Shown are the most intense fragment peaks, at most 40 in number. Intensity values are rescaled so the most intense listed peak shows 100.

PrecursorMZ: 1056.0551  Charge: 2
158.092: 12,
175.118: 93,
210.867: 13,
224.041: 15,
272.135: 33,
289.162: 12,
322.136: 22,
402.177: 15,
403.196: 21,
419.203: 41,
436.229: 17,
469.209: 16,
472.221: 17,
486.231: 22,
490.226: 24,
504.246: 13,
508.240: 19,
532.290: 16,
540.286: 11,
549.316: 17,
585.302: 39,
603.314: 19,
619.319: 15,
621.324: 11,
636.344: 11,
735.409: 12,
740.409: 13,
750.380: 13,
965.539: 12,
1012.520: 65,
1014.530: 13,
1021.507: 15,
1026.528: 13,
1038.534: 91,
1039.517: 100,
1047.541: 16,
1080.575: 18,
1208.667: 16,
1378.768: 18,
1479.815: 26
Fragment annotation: 175.118 is y1 +R; 540.286 is y4 +HEV; 965.539 is y8; 1080.575 is y9 +D; 1208.667 is y10 +K; 1378.768 is y12 +GL; 1479.815 is y13 +T; 740.409 is y13 2+; 1012.520 is y18 2+; 158.092 is y1-NH3; 621.324 is b12-H2O 2+; 1047.541 is precursor-NH3 2+
Likeliest peptide: STDTQVTGLKDLLAQHEVR (prob. 90%)
Mods: none | Elemental formula: C89H151N27O32 | Precursor mass error: -2.9 ppm | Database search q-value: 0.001 | Residues whose order the peaks leave open: T2-V6, G8-L9, L12-Q15, H16-V18

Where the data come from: Proteins were digested with trypsin. Analysis was carried out on Q Exactive HF.